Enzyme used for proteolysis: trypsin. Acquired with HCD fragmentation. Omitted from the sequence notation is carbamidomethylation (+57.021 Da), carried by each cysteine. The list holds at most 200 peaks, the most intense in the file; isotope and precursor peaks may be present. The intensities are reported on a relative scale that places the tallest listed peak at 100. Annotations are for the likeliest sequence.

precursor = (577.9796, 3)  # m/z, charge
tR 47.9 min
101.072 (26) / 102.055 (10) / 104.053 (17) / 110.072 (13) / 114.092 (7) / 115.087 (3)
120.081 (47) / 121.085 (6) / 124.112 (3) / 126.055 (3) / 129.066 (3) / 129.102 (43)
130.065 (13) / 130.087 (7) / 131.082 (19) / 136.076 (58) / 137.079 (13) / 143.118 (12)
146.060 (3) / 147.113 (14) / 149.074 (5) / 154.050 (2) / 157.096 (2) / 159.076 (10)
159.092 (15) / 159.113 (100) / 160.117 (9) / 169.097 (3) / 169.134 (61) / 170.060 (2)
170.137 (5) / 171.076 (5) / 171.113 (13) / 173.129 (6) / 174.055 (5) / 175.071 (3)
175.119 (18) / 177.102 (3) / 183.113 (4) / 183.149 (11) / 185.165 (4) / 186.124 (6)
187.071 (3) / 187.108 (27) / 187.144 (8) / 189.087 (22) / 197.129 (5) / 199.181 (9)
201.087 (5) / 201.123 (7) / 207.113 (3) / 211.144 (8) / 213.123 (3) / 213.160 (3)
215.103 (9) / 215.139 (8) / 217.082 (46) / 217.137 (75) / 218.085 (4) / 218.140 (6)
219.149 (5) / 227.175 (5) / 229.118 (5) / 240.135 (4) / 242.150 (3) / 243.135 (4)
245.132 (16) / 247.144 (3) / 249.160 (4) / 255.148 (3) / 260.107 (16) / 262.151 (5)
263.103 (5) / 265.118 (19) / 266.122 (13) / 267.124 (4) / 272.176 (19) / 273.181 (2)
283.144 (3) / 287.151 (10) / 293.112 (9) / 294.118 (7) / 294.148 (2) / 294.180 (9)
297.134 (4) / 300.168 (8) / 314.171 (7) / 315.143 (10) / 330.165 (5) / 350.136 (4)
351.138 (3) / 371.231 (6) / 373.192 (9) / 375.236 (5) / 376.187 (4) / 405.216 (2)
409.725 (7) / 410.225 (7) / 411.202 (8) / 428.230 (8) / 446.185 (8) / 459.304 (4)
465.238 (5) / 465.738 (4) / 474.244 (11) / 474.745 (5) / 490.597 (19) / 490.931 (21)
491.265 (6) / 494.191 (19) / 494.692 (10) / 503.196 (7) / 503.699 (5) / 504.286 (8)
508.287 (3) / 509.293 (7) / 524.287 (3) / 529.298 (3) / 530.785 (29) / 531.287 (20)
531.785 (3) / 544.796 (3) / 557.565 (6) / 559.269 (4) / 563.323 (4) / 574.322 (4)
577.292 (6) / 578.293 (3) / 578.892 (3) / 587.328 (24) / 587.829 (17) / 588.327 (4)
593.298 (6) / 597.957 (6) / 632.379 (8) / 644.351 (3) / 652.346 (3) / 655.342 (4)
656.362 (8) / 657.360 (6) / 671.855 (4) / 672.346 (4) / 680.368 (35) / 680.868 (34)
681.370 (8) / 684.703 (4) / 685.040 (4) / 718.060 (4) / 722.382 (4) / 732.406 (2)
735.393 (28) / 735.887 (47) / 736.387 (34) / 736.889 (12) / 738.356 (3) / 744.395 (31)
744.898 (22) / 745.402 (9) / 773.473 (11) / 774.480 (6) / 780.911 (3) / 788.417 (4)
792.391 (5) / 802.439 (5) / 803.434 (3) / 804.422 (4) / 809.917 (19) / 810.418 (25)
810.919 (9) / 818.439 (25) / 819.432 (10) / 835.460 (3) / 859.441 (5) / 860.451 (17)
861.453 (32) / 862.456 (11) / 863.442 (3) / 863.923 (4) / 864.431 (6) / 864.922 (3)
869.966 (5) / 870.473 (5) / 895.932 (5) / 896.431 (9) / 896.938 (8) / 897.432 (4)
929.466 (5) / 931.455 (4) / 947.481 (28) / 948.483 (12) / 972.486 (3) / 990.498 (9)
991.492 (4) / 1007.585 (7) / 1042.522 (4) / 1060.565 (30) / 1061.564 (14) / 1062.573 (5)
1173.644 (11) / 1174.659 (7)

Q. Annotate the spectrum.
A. 175.119 y1 +R, 262.151 y2 +S, 375.236 y3 +I, 632.379 y5 +KE, 818.439 y7 +GE, 409.725 y7^2, 947.481 y8 +E, 474.244 y8^2, 1060.565 y9 +I, 530.785 y9^2, 1173.644 y10 +I, 587.328 y10^2, 680.368 y11^2 +W, 744.395 y12^2 +Q, 809.917 y13^2 +M, 245.132 b2 +IM, 373.192 b3 +Q, 559.269 b4 +W, 735.887 b12^2, 929.466 y8-18, 465.238 y8-18^2, 671.855 y11-17^2, 735.393 y12-18^2, 217.137 a2, 330.165 internal-EIS, 371.231 internal-KEI, 428.230 internal-QWI, 446.185 internal-MQW, 101.072 immonium Q, 102.055 immonium E, 104.053 immonium M, 159.092 immonium W, 218.140 a2 13C, 410.225 y7^2 13C, 465.738 y8-18^2 13C, 474.745 y8^2 13C, 531.287 y9^2 13C, 531.785 y9^2 13C2, 587.829 y10^2 13C, 588.327 y10^2 13C2, 680.868 y11^2 13C, 681.370 y11^2 13C2, 736.387 b12^2 13C, 736.889 b12^2 13C2, 744.898 y12^2 13C, 745.402 y12^2 13C2, 810.418 y13^2 13C, 810.919 y13^2 13C2, 948.483 y8 13C, 1061.564 y9 13C, 1062.573 y9 13C2

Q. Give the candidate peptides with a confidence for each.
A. IMQWIIEGEKEISR - 0.90

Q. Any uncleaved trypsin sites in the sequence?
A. 1 missed: after K10.

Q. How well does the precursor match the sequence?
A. Against the calculated m/z of 577.9748, the error is +8.3 ppm.